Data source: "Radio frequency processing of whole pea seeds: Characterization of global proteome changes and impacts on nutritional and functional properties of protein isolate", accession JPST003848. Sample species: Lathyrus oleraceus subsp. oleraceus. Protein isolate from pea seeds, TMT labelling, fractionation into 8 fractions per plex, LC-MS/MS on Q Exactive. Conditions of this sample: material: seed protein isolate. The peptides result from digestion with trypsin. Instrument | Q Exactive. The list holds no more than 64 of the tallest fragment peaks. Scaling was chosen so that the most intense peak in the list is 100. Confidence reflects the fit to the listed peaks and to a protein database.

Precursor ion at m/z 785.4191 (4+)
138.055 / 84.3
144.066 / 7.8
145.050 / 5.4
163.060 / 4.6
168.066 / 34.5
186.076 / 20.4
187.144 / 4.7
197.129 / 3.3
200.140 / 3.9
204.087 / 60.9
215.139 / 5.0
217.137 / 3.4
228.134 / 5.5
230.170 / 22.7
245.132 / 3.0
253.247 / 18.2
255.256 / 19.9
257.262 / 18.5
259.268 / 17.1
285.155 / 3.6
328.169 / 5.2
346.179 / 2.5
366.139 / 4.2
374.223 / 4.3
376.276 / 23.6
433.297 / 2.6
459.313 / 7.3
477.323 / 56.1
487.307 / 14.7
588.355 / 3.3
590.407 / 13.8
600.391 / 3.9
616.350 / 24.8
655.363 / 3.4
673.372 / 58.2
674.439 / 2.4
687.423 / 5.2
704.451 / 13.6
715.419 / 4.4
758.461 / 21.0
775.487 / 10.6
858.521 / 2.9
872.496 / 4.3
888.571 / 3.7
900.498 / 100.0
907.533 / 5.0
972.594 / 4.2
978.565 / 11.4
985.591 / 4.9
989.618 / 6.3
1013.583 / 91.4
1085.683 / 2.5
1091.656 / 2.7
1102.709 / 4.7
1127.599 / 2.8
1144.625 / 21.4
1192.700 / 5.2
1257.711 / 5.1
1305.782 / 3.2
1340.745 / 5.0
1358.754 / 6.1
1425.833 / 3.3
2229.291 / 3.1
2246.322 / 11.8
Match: no reliable match